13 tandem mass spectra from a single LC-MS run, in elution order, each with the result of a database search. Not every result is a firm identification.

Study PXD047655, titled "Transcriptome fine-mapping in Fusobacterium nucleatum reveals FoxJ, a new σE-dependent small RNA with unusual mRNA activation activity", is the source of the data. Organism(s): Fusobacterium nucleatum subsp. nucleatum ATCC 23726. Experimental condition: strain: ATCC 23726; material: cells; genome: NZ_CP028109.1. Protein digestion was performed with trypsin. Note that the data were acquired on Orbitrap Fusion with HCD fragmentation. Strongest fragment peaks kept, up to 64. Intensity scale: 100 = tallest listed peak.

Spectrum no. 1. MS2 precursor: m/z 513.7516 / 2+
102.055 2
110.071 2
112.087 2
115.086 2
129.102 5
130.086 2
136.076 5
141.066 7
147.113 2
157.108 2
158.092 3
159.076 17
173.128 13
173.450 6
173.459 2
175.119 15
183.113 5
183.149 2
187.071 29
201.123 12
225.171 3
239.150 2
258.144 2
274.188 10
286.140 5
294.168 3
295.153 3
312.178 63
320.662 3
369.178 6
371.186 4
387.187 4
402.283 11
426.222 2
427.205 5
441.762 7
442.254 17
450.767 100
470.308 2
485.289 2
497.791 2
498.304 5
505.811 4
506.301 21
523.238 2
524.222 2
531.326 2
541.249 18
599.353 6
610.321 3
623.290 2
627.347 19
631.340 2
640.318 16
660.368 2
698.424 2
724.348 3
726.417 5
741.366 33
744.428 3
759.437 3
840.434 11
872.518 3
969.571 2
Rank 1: GEVTVNN(+0.98)HR
Probability correct: 99%
Formula: C41H67N15O16; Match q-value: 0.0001; Precursor neutral mass: 1025.489 Da
Fragment annotation: 175.119 (y1+), 312.178 (y2+), 427.205 (y3+), 541.249 (y4+), 640.318 (y5+), 320.662 (y5++), 741.366 (y6+), 371.186 (y6++), 840.434 (y7+), 187.071 (b2+), 286.140 (b3+), 387.187 (b4+), 157.108 (y1-H2O+), 158.092 (y1-NH3+), 294.168 (y2-H2O+), 295.153 (y2-NH3+), 523.238 (y4-H2O+), 524.222 (y4-NH3+), 623.290 (y5-NH3+), 369.178 (b4-H2O+), 159.076 (a2+), 258.144 (a3+), 173.128 (internal VT-CO), 183.113 (internal VT-H2O), 201.123 (internal VT), 102.055 (imm E), 110.071 (imm H), 112.087 (imm R-NH3)

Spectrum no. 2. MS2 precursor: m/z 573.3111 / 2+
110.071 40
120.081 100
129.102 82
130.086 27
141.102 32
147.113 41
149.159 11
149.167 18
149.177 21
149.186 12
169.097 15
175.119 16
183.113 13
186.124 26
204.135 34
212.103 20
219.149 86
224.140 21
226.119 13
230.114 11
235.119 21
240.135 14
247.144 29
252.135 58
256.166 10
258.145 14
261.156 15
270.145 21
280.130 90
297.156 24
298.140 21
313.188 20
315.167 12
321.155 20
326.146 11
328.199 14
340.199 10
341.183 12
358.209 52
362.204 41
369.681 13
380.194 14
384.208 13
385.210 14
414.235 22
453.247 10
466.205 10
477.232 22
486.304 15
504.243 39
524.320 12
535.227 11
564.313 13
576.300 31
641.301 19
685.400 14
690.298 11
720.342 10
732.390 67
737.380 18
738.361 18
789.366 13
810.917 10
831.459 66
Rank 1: HSHVAQKPNK
Probability correct: 80%
Precursor neutral mass: 1144.608 Da
Fragment annotation: 147.113 (y1+), 261.156 (y2+), 358.209 (y3+), 486.304 (y4+), 685.400 (y6+), 129.102 (y1-H2O+), 130.086 (y1-NH3+), 340.199 (y3-H2O+), 341.183 (y3-NH3+), 564.313 (prec-H2O++), 110.071 (imm H)

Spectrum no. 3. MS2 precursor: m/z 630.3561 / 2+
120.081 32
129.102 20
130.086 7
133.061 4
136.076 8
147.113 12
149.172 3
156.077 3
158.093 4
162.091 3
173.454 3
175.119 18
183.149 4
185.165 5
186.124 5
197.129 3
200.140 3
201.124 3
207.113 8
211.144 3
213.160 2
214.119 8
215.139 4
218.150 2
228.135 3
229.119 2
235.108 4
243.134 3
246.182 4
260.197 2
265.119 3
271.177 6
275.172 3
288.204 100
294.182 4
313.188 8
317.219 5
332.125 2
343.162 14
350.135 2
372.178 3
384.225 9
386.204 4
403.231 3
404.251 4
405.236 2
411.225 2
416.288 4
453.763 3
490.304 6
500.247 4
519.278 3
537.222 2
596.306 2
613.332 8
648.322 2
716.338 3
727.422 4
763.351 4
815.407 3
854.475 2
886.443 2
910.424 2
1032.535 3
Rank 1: KVLNN(+0.98)EAPVFK
Probability correct: 35%
Next best: KVLN(+0.98)NEAPVFK, probability 25%
Precursor neutral mass: 1258.698 Da
Fragment annotation under the best match: 147.113 (y1+), 294.182 (y2+), 490.304 (y4+), 1032.535 (y9+), 129.102 (y1-H2O+), 130.086 (y1-NH3+), 211.144 (b2-NH3+), 120.081 (imm F)

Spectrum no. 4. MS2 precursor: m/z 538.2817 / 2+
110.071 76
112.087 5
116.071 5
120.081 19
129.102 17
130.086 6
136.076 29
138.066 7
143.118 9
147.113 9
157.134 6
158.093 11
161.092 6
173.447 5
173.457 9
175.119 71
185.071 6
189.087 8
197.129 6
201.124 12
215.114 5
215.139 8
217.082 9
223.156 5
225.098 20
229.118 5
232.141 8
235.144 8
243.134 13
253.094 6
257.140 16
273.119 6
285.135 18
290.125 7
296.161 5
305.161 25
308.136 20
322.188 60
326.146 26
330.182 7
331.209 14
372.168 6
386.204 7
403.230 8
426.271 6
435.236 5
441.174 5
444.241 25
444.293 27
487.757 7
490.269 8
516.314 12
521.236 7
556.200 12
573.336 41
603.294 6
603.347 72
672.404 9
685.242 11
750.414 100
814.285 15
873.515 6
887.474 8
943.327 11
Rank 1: TSHFSIIDR
Probability correct: 99%
Formula: C47H74N14O15; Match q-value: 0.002; Precursor neutral mass: 1074.549 Da
Fragment annotation: 175.119 (y1+), 403.230 (y3+), 516.314 (y4+), 603.347 (y5+), 750.414 (y6+), 887.474 (y7+), 444.241 (y7++), 487.757 (y8++), 189.087 (b2+), 326.146 (b3+), 158.093 (y1-NH3+), 273.119 (y2-NH3+), 386.204 (y3-NH3+), 435.236 (y7-H2O++), 308.136 (b3-H2O+), 161.092 (a2+), 201.124 (internal SI), 225.098 (internal SH), 229.118 (internal ID), 257.140 (internal HF-CO), 285.135 (internal HF), 372.168 (internal SHF), 110.071 (imm H), 112.087 (imm R-NH3), 120.081 (imm F)

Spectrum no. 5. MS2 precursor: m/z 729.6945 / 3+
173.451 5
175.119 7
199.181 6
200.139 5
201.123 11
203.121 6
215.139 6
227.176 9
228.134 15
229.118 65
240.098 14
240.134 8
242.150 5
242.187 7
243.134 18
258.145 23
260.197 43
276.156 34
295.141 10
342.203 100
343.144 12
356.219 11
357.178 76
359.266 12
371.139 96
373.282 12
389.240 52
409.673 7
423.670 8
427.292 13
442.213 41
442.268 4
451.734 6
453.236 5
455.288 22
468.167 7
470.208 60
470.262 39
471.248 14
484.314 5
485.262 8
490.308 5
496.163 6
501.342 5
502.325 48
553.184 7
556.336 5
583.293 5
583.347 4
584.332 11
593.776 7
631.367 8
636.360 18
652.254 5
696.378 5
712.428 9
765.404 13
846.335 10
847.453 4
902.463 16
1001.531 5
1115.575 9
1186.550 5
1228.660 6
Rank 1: C(+39.99)GTGHGVGHILNVHEGPHGIR
Probability correct: 35%
Precursor neutral mass: 2186.062 Da
Fragment annotation: 175.119 (y1+), 636.360 (y6+), 765.404 (y7+), 902.463 (y8+), 451.734 (y8++), 1001.531 (y9+), 1115.575 (y10+), 1228.660 (y11+), 496.163 (b5+), 553.184 (b6+), 652.254 (b7+), 846.335 (b9+), 423.670 (b9++), 1186.550 (b12+), 593.776 (b12++), 468.167 (a5+)

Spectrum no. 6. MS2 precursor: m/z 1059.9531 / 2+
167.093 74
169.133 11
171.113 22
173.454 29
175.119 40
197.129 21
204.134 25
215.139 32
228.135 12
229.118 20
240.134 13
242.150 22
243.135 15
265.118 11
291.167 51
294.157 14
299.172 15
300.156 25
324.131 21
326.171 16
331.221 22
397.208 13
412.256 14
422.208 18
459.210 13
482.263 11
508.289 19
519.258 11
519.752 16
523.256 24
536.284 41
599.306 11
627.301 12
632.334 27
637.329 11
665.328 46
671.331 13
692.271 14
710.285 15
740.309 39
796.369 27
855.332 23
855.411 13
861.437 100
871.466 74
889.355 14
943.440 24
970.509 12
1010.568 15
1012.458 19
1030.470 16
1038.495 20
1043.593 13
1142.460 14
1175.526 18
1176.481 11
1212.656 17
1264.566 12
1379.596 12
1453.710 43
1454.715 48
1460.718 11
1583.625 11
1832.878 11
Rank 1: EIVH(+57.02)EMFSYADGC(+57.02)TMSGK
Probability correct: 75%
Precursor neutral mass: 2117.892 Da
Fragment annotation: 204.134 (y2+), 291.167 (y3+), 422.208 (y4+), 523.256 (y5+), 740.309 (y7+), 855.332 (y8+), 1583.625 (y14+), 889.355 (y15++), 243.135 (b2+), 536.284 (b4+), 665.328 (b5+), 796.369 (b6+), 943.440 (b7+), 1030.470 (b8+), 1264.566 (b10+), 1379.596 (b11+), 1012.458 (b8-H2O+), 1175.526 (b9-H2O+), 215.139 (a2+), 508.289 (a4+), 637.329 (a5+)

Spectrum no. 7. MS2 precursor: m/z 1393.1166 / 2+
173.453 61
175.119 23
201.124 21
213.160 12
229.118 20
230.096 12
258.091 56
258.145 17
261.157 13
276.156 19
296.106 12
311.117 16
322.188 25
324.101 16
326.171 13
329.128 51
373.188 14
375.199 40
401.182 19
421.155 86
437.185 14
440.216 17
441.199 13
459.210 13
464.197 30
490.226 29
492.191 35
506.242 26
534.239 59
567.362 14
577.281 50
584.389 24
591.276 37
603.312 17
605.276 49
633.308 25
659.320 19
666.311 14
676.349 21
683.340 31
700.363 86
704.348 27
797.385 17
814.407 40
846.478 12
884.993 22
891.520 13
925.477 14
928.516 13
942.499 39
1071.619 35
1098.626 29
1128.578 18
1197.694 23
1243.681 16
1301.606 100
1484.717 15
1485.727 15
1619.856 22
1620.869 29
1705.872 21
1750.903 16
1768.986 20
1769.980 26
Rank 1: APC(+57.02)YLVC(+57.02)GYN(+0.98)EEEAWKNPLDNNK
Probability correct: 75%
Next best: APC(+57.02)YLVC(+57.02)GYNEEEAWKNPLDNNK as its M+1 isotope, probability 10%
Precursor neutral mass: 2784.219 Da
Fragment annotation under the best match: 261.157 (y2+), 375.199 (y3+), 490.226 (y4+), 603.312 (y5+), 700.363 (y6+), 814.407 (y7+), 942.499 (y8+), 1128.578 (y9+), 329.128 (b3+), 492.191 (b4+), 605.276 (b5+), 704.348 (b6+), 683.340 (y6-NH3+), 797.385 (y7-NH3+), 925.477 (y8-NH3+), 311.117 (b3-H2O+), 464.197 (a4+), 577.281 (a5+), 676.349 (a6+), 326.171 (internal PLD), 373.188 (internal LVC(+57.02)), 421.155 (internal PC(+57.02)Y), 437.185 (internal C(+57.02)YL), 440.216 (internal NPLD), 534.239 (internal PC(+57.02)YL), 633.308 (internal PC(+57.02)YLV)

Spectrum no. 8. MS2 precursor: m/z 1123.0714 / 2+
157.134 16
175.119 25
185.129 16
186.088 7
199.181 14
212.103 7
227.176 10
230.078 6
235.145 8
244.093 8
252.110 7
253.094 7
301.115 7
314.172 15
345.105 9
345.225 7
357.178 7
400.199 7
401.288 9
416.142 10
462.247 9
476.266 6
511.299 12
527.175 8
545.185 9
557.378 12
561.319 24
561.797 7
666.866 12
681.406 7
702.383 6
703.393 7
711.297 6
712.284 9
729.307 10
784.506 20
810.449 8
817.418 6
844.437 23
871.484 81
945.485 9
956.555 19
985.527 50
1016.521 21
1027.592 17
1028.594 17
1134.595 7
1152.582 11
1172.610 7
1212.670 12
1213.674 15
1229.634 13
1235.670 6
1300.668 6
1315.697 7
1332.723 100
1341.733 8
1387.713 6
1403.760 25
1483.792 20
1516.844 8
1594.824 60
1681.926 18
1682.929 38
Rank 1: AIEAN(+0.98)NDLAPLHNPANLMGIR
Probability correct: 55%
Next best: AIEANN(+0.98)DLAPLHNPANLMGIR, probability 40%
Precursor neutral mass: 2244.128 Da
Fragment annotation under the best match: 175.119 (y1+), 345.225 (y3+), 476.266 (y4+), 703.393 (y6+), 871.484 (y8+), 985.527 (y9+), 561.797 (y10++), 1235.670 (y11+), 1332.723 (y12+), 666.866 (y12++), 1403.760 (y13+), 702.383 (y13++), 1516.844 (y14+), 185.129 (b2+), 314.172 (b3+), 729.307 (b7+), 1315.697 (y12-NH3+), 711.297 (b7-H2O+), 712.284 (b7-NH3+), 157.134 (a2+), 186.088 (internal AN), 212.103 (internal NP), 230.078 (internal N(+0.98)N), 252.110 (internal HN), 301.115 (internal AN(+0.98)N), 345.105 (internal N(+0.98)ND), 416.142 (internal AN(+0.98)ND), 462.247 (internal PLHN)

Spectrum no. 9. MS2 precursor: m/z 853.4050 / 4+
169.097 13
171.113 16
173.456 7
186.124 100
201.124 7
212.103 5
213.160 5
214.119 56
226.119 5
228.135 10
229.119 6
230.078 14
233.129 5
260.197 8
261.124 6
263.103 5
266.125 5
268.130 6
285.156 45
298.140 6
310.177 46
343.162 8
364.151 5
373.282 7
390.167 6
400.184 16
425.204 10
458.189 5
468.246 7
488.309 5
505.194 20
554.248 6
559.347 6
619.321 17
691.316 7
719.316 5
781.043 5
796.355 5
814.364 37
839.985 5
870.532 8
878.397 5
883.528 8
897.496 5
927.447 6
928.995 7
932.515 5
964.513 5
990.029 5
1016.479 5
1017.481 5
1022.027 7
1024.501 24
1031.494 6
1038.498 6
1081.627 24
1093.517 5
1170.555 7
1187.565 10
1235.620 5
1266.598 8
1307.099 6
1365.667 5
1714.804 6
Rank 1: no reliable match
Precursor neutral mass: 3409.591 Da

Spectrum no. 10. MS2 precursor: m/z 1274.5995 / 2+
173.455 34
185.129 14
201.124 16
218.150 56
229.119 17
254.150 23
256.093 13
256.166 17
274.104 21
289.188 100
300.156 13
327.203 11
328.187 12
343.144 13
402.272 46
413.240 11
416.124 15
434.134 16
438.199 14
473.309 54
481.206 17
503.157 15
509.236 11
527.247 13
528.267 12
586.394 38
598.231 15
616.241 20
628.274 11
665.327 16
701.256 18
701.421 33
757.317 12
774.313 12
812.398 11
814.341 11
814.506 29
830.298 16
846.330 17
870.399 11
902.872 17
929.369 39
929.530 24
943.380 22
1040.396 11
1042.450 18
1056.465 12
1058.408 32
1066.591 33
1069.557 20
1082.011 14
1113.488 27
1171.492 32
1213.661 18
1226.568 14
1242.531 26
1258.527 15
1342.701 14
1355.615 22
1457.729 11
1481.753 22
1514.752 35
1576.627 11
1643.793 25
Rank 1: ASIN(+0.98)GTC(+57.02)SIEGDEFHDIDIAIAAK
Probability correct: 85%
Formula: C108H170N28O41S; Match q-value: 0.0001; Precursor neutral mass: 2547.184 Da
Fragment annotation: 218.150 (y2+), 289.188 (y3+), 402.272 (y4+), 473.309 (y5+), 586.394 (y6+), 701.421 (y7+), 814.506 (y8+), 929.530 (y9+), 1066.591 (y10+), 1213.661 (y11+), 1342.701 (y12+), 1457.729 (y13+), 1514.752 (y14+), 1643.793 (y15+), 201.124 (y2-NH3+), 254.150 (b3-H2O+), 527.247 (b6-H2O+), 774.313 (b8-H2O+), 185.129 (internal IA), 229.119 (internal IN(+0.98)), 256.093 (internal N(+0.98)GT-H2O), 256.166 (internal AIA), 274.104 (internal N(+0.98)GT), 300.156 (internal IEG), 327.203 (internal AIAA), 413.240 (internal IDIA), 434.134 (internal N(+0.98)GTC(+57.02)), 481.206 (internal HDID)

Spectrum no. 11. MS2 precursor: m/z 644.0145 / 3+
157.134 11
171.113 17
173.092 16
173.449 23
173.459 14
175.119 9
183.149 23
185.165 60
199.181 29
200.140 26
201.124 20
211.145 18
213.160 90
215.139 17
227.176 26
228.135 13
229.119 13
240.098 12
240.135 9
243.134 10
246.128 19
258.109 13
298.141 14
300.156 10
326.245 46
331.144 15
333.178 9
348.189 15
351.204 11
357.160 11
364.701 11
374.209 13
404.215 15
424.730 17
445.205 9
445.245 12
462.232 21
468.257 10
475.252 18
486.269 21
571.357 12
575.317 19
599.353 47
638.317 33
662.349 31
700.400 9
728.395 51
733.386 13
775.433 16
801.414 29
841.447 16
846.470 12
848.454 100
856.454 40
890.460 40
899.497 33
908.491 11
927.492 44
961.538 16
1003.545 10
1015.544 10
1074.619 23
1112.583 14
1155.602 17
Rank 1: RDLTLEQAIDLSLNNSK
Probability correct: 99%
Formula: C81H140N24O30; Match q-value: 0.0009; Precursor neutral mass: 1929.022 Da
Fragment annotation: 348.189 (y3+), 462.232 (y4+), 575.317 (y5+), 662.349 (y6+), 775.433 (y7+), 890.460 (y8+), 1003.545 (y9+), 486.269 (b4+), 599.353 (b5+), 728.395 (b6+), 364.701 (b6++), 856.454 (b7+), 927.492 (b8+), 1155.602 (b10+), 445.205 (y4-NH3+), 468.257 (b4-H2O+), 571.357 (a5+), 700.400 (a6+), 899.497 (a8+), 300.156 (internal AID)

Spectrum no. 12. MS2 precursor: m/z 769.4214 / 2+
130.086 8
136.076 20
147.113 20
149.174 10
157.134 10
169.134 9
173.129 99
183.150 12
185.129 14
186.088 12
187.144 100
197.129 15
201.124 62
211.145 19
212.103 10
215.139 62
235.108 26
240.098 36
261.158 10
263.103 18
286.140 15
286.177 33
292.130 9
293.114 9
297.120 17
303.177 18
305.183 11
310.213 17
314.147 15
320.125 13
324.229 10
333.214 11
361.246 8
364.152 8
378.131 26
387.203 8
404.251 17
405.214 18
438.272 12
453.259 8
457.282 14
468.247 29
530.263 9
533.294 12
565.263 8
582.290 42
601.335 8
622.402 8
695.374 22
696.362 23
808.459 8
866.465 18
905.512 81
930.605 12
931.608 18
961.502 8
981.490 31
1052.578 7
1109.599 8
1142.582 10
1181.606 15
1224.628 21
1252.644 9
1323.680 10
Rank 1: SLLN(+0.98)GFPLINYGTK
Probability correct: 90%
Formula: C72H112N16O21; Precursor neutral mass: 1536.828 Da
Fragment annotation: 147.113 (y1+), 305.183 (y3+), 468.247 (y4+), 582.290 (y5+), 695.374 (y6+), 808.459 (y7+), 905.512 (y8+), 453.259 (y8++), 1052.578 (y9+), 1109.599 (y10+), 1224.628 (y11+), 201.124 (b2+), 130.086 (y1-NH3+), 565.263 (y5-NH3+), 173.129 (a2+), 286.140 (internal LN(+0.98)G), 320.125 (internal N(+0.98)GF), 324.229 (internal PLI), 438.272 (internal PLIN), 601.335 (internal PLINY), 136.076 (imm Y)

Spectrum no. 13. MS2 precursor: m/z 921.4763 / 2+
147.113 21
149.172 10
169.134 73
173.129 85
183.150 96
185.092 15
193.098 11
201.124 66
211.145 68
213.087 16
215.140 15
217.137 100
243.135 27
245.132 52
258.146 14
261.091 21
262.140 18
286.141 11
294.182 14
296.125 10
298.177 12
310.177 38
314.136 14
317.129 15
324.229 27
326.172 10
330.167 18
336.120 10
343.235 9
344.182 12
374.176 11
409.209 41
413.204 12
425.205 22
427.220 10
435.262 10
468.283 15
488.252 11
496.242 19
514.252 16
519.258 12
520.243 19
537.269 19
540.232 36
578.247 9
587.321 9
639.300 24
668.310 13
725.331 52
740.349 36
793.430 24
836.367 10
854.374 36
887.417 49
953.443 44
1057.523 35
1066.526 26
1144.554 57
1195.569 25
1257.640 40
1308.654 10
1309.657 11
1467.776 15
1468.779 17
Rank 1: LMEPILSGIFTVDDYK as its M+1 isotope
Probability correct: 99%
Formula: C85H133N17O26S; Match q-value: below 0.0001; Precursor neutral mass: 1840.938 Da (M+1 peak)
Fragment annotation: 147.113 (y1+), 310.177 (y2+), 425.205 (y3+), 540.232 (y4+), 639.300 (y5+), 740.349 (y6+), 887.417 (y7+), 1057.523 (y9+), 1144.554 (y10+), 1257.640 (y11+), 1467.776 (y13+), 245.132 (b2+), 374.176 (b3+), 217.137 (a2+), 258.146 (internal LSG), 324.229 (internal PIL), 468.283 (internal PILSG), 1468.779 (y13+ M+1)